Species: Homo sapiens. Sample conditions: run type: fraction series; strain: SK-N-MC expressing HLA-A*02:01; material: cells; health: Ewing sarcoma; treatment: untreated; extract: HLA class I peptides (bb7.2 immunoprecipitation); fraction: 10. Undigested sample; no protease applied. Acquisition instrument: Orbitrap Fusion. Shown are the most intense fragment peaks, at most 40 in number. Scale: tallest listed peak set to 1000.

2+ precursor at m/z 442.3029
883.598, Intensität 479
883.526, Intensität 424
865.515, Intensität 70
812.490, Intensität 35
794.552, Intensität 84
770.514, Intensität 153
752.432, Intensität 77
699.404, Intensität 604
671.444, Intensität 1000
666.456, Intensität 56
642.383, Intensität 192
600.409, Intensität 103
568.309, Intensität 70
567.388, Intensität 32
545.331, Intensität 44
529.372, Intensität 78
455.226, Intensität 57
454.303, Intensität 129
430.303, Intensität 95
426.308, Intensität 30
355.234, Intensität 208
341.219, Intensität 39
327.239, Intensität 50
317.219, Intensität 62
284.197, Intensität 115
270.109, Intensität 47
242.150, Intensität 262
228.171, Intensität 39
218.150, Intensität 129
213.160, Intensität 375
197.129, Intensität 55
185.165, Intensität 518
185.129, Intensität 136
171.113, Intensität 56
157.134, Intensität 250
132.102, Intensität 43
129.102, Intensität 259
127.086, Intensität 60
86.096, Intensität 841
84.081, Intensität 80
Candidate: IVAAVLVKA
Reliability: 99%
Modifications: none
Formula: C42H78N10O10
Calculated mass: 882.5902 Da
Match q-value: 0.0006
Source protein: Aldehyde dehydrogenase family 3 member A2 (ALDH3A2, P51648)
Residues: 474-482
Taxon: Homo sapiens
Order taken from the database: none
Peak identities: imm. K-17 at 84.081, imm. L/I at 86.096, internal VA at 171.113, a2 at 185.165, b2 at 213.160, y2 at 218.150, internal VK at 228.171, internal VAA at 242.150, b3 at 284.197, y3 at 317.219, a4 at 327.239, internal VAAV at 341.219, b4 at 355.234, a5 at 426.308, y4 at 430.303, b5 at 454.303, y5 at 529.372, b6 at 567.388, y6 at 600.409, b7 at 666.456, y7 at 671.444, y8 at 770.514, b8 at 794.552, precursor at 883.598